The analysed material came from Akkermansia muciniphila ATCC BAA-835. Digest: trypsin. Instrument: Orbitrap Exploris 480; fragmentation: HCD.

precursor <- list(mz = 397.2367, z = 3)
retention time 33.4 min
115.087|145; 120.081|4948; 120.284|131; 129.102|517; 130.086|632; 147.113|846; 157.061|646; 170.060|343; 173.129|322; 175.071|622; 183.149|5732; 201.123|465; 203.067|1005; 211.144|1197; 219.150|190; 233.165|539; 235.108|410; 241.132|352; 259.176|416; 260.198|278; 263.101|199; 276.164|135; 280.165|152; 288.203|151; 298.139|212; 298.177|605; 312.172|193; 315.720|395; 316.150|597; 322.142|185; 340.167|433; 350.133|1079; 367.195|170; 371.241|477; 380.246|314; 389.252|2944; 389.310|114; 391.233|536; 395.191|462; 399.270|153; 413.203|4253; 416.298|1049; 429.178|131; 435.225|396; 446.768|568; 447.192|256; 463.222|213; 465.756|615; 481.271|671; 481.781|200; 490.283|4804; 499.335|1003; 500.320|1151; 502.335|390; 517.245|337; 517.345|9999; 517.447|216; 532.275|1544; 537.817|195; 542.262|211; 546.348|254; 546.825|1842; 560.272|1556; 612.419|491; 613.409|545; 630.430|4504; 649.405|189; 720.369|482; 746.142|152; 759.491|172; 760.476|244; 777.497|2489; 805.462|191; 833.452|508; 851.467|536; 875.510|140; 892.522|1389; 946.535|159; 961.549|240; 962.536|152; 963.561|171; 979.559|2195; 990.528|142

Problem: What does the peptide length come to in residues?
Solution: Its length is 10 residues.

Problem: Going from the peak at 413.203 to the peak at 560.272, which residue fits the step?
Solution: The interval measures 147.069 and matches phenylalanine (F), residue mass 147.068.

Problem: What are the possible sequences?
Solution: PISDFLTRLK
Posterior probability: 99%
Other possibilities: -

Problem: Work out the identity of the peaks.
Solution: 120.081 -> immonium F, 129.102 -> y1-H2O, 130.086 -> y1-NH3, 147.113 -> y1, 173.129 -> internal IS-CO, 175.071 -> internal SD-CO, 183.149 -> a2, 201.123 -> internal IS, 203.067 -> internal SD, 211.144 -> b2, 235.108 -> internal DF-CO, 259.176 -> y4 2+, 260.198 -> y2, 263.101 -> internal DF, 280.165 -> b3-H2O, 298.139 -> internal ISD-H2O, 298.177 -> b3, 315.720 -> y5 2+, 316.150 -> internal ISD, 350.133 -> internal SDF, 371.241 -> internal LTR, 380.246 -> y6-H2O 2+, 389.252 -> y6 2+, 391.233 -> precursor-H2O 3+, 395.191 -> b4-H2O, 399.270 -> y3-NH3, 413.203 -> b4, 416.298 -> y3, 446.768 -> y7 2+, 463.222 -> internal ISDF, 465.756 -> b8 2+, 490.283 -> y8 2+, 499.335 -> y4-H2O, 500.320 -> y4-NH3, 517.345 -> y4, 532.275 -> a5, 537.817 -> y9-H2O 2+, 542.262 -> b5-H2O, 546.825 -> y9 2+, 560.272 -> b5, 612.419 -> y5-H2O, 613.409 -> y5-NH3, 630.430 -> y5, 759.491 -> y6-H2O, 760.476 -> y6-NH3, 777.497 -> y6, 892.522 -> y7, 961.549 -> y8-H2O, 962.536 -> y8-NH3, 979.559 -> y8

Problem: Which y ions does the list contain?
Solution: y1, y2, y3, y4, y5, y6, y7, y8 and y9.